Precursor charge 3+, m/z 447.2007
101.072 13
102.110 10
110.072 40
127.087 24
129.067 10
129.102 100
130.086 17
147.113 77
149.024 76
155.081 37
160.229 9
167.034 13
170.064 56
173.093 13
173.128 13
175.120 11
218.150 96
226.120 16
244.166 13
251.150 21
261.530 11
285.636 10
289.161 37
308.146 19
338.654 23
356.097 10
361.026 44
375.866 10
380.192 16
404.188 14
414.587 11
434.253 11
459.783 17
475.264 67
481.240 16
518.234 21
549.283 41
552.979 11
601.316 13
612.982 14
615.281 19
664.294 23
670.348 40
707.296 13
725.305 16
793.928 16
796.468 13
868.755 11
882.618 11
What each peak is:
y1 175.120
y2 289.161
y3 404.188
y4 518.234
y5 615.281
y5^2 308.146
b2 251.150
b3 380.192
b4 481.240
b6 725.305
b6-H2O 707.296
imm H 110.072
Peptide: IHETEDPNDNR
Probability: 99%
Close rivals: n/a
PTMs: none; Formula: C53H82N18O23; Calculated mass: 1338.5800 Da; Error: +0.2 ppm; From protein: Sodium/potassium-transporting ATPase subunit alpha-3 (Atp1a3, Q6PIC6); Location: 482-492; Neutral mass: 1338.580 Da; Termini: one end was not made by the enzyme; Residues the ladder does not order: I1-H2, E5-D6

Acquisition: Sample: Mus musculus. The sample: material: brain. Enzyme: trypsin. Note that the instrument was Q Exactive.